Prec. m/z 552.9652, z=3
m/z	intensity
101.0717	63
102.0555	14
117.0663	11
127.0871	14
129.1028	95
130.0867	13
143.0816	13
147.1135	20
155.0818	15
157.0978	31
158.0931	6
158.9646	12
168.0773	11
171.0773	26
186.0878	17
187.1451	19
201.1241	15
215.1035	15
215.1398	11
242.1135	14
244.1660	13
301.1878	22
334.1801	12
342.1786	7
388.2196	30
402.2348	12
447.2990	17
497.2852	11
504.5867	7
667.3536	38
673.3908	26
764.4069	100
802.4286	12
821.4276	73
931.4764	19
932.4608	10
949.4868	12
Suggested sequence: VDIETPSLEGTLTGPK
ID confidence: high
Other candidates: none in contention
Monoisotopic mass: 1655.8618 Da | Precursor error: +7.2 ppm | Backbone bonds with an ion: 7 of 15 | Protein: AHNAK nucleoprotein (AHNAK, A0A3Q2HJF2) | Residues: 541-556 | Taxon: Equus caballus | Precursor neutral mass: 1655.874 Da | Stretches of unproven order: V1-D2, I3-L8, G10-L12
Peak labels:
| m/z | ion |
|---|---|
| 147.1135 | y1 |
| 244.1660 | y2 |
| 301.1878 | y3 |
| 402.2348 | y4 |
| 673.3908 | y7 |
| 802.4286 | y8 |
| 215.1035 | b2 |
| 129.1028 | y1-H2O |
| 130.0867 | y1-NH3 |
| 102.0555 | imm E |

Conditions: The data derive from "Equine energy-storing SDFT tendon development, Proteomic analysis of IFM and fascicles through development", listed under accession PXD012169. Taxon: Equus caballus. The sample: material: superficial digital flexor tendon interfascicular matrix. The peptides come from proteins digested with trypsin. Acquired on Q Exactive.